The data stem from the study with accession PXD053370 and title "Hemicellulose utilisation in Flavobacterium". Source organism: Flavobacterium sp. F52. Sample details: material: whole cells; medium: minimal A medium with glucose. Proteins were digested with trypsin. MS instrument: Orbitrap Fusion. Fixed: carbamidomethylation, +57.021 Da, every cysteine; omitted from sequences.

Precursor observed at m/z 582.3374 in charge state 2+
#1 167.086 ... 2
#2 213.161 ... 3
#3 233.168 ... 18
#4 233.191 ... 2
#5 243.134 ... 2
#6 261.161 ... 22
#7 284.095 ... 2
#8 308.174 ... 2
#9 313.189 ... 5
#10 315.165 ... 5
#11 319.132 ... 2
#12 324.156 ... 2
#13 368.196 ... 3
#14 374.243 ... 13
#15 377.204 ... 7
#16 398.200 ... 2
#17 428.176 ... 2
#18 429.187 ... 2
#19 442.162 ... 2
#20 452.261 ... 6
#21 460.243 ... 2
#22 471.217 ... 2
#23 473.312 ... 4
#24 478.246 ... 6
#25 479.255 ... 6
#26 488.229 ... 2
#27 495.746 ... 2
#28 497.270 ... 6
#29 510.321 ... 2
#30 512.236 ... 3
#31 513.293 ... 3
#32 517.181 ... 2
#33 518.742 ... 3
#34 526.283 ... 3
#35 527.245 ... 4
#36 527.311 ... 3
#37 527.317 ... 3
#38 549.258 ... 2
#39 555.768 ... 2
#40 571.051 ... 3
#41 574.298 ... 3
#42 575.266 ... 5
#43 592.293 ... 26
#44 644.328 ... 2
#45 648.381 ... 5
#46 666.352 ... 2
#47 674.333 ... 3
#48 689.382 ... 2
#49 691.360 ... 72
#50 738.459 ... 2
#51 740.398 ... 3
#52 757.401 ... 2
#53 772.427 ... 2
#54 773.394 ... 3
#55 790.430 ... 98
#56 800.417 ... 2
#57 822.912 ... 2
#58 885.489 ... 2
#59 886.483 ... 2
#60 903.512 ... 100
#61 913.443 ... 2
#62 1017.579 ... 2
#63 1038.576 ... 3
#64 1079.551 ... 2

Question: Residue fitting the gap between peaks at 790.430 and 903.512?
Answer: gap=113.082; residue=leucine or isoleucine (L/I); residue mass=113.084

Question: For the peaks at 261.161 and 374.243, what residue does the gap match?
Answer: For a gap of 113.082, the match is leucine or isoleucine (L/I), with residue mass 113.084.

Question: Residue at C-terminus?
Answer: K, lysine.

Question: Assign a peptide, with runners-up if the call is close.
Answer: FIIVVNTTEK
Confidence: 0.99

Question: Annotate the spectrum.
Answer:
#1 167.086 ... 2 none
#2 213.161 ... 3 int. IV
#3 233.168 ... 18 a(2)
#4 233.191 ... 2 none
#5 243.134 ... 2 none
#6 261.161 ... 22 b(2)
#7 284.095 ... 2 none
#8 308.174 ... 2 none
#9 313.189 ... 5 int. VVN
#10 315.165 ... 5 int. VNT
#11 319.132 ... 2 none
#12 324.156 ... 2 none
#13 368.196 ... 3 none
#14 374.243 ... 13 b(3)
#15 377.204 ... 7 y(3)
#16 398.200 ... 2 none
#17 428.176 ... 2 none
#18 429.187 ... 2 none
#19 442.162 ... 2 none
#20 452.261 ... 6 y(8)(2+)
#21 460.243 ... 2 y(4)-18
#22 471.217 ... 2 none
#23 473.312 ... 4 b(4)
#24 478.246 ... 6 y(4)
#25 479.255 ... 6 none
#26 488.229 ... 2 none
#27 495.746 ... 2 none
#28 497.270 ... 6 none
#29 510.321 ... 2 none
#30 512.236 ... 3 none
#31 513.293 ... 3 none
#32 517.181 ... 2 none
#33 518.742 ... 3 none
#34 526.283 ... 3 none
#35 527.245 ... 4 none
#36 527.311 ... 3 none
#37 527.317 ... 3 none
#38 549.258 ... 2 none
#39 555.768 ... 2 none
#40 571.051 ... 3 none
#41 574.298 ... 3 none
#42 575.266 ... 5 y(5)-17
#43 592.293 ... 26 y(5)
#44 644.328 ... 2 none
#45 648.381 ... 5 none
#46 666.352 ... 2 none
#47 674.333 ... 3 y(6)-17
#48 689.382 ... 2 none
#49 691.360 ... 72 y(6)
#50 738.459 ... 2 none
#51 740.398 ... 3 none
#52 757.401 ... 2 none
#53 772.427 ... 2 y(7)-18
#54 773.394 ... 3 y(7)-17
#55 790.430 ... 98 y(7)
#56 800.417 ... 2 none
#57 822.912 ... 2 none
#58 885.489 ... 2 none
#59 886.483 ... 2 y(8)-17
#60 903.512 ... 100 y(8)
#61 913.443 ... 2 none
#62 1017.579 ... 2 none
#63 1038.576 ... 3 none
#64 1079.551 ... 2 none

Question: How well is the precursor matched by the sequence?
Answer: Compared with the calculated m/z (582.3372), the error amounts to +0.4 ppm.

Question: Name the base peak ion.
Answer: m/z 903.512 is y(8): the last 8 residues (IVVNTTEK), charge 1+.